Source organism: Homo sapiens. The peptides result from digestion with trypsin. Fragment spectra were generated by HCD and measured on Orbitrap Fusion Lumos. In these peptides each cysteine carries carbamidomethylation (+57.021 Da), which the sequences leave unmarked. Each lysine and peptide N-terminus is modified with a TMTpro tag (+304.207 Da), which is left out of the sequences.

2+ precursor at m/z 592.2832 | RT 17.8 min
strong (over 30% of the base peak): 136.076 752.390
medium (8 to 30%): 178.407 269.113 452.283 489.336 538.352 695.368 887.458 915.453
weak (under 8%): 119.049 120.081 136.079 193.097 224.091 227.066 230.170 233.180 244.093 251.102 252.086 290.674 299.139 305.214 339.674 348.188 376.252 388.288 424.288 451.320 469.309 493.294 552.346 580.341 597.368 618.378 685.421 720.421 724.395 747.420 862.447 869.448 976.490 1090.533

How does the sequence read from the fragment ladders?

Precursor m/z 592.2832, charge 2+, neutral mass 1182.552 Da.

b series, reading in from the N-terminus, initial value a proton (1.007):
b1 452.283: +451.276 = F with the terminal +304.21
b2 580.341: +128.058 = Q
b3 695.368: +115.027 = D
b4 752.390: +57.022 = G
b5 915.453: +163.063 = Y
From the final b ion to the full peptide (MH+, water subtracted): 250.10 = a gap that could be S + Y

Reading, N- to C-terminus: FQDGY[250.10] (unresolved stretches are given as masses).

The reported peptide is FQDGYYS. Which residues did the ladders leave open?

250.10 = YS (calculated 250.095)
Peptide mass: 1182.552 Da (calculated).

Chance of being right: 95%
Peak identities:
269.113 y2
452.283 b1
580.341 b2
695.368 b3
752.390 b4
915.453 b5
251.102 y2-H2O
424.288 a1
552.346 a2
724.395 a4
887.458 a5
244.093 int. QD
120.081 Imm-F
136.076 Imm-Y
305.214 cleaved tag